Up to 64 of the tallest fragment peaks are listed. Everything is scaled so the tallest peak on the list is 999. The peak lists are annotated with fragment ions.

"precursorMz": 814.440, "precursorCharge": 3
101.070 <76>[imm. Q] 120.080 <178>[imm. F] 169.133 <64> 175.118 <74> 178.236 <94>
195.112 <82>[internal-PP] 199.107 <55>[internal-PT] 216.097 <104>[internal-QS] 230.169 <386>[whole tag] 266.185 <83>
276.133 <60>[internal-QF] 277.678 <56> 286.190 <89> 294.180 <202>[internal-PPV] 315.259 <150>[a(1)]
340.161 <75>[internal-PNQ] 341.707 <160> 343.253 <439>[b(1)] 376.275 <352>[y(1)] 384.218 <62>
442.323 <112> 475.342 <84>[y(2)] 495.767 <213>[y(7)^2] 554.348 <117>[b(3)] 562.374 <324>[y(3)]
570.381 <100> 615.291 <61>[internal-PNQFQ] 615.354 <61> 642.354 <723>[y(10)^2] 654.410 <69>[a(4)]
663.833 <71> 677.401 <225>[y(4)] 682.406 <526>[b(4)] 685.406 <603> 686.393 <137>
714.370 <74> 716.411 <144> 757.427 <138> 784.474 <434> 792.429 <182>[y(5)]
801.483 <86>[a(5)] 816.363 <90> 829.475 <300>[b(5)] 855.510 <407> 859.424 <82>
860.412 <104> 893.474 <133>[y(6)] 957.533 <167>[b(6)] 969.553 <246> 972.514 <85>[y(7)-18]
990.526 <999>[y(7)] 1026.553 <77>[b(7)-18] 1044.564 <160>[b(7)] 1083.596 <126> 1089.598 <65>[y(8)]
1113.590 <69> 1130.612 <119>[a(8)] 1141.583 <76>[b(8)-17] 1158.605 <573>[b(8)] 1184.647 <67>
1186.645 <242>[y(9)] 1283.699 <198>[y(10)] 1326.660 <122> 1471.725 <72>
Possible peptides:
- (+229.16)-IPNQFQSNPPVPTDDSVK(+229.16) (0.99)
Modifications: a TMT 6/10/11-plex tag on the N-terminus and a TMT 6/10/11-plex tag on K18 | Intensity explained: 67% | Protein's organism: Felis catus

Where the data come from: Sample organism: Felis catus. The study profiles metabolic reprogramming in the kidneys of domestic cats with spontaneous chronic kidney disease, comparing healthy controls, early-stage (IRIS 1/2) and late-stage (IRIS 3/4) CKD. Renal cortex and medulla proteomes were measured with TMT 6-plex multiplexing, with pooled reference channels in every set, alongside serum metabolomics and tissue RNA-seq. Sample details: material: kidney cortex. Proteins were cut into peptides with trypsin. Measured on Orbitrap Fusion Lumos.